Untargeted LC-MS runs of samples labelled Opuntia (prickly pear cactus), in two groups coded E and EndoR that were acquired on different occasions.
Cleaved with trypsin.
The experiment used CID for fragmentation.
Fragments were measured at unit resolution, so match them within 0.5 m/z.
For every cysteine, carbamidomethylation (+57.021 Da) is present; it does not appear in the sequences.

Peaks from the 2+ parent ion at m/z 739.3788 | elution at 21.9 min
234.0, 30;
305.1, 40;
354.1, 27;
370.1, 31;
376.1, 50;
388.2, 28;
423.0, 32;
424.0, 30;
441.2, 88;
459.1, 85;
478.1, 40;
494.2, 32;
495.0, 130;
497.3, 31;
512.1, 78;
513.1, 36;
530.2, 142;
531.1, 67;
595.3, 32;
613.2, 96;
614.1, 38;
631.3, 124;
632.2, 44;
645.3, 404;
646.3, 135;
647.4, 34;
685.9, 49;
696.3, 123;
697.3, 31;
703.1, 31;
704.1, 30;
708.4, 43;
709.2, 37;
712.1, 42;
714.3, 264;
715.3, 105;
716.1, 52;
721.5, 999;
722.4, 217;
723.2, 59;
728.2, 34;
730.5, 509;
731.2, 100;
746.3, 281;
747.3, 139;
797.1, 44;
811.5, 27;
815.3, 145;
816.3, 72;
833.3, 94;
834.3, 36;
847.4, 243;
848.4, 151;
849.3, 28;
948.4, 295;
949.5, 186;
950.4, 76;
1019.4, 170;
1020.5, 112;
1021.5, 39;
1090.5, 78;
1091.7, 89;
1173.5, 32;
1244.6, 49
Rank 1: SSAAAAATTTPTAAASK
Posterior probability: 0.99
Molecular formula: C60H104N18O25; Matched intensity: 66%; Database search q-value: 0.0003; Order not shown by the fragments: S2-A5, P11-A13, S16-K17
Assigned peaks:
mz,ion
234.0,y_2
305.1,y_3
370.1,b_5-H2O
376.1,y_4
388.2,b_5
441.2,b_6-H2O
459.1,b_6
512.1,b_7-H2O
513.1,b_7-H2O isotope
530.2,b_7
531.1,b_7 isotope
613.2,b_8-H2O
614.1,b_8-H2O isotope
631.3,b_8
632.2,b_8 isotope
645.3,y_7
646.3,y_7 isotope
696.3,y_16++
714.3,b_9-H2O
715.3,b_9-H2O isotope
728.2,y_8-H2O
730.5,precursor-H2O++
746.3,y_8
747.3,y_8 isotope
815.3,b_10-H2O
816.3,b_10-H2O isotope
833.3,b_10
834.3,b_10 isotope
847.4,y_9
848.4,y_9 isotope
948.4,y_10
949.5,y_10 isotope
1019.4,y_11
1020.5,y_11 isotope
1090.5,y_12
1173.5,b_14
1244.6,b_15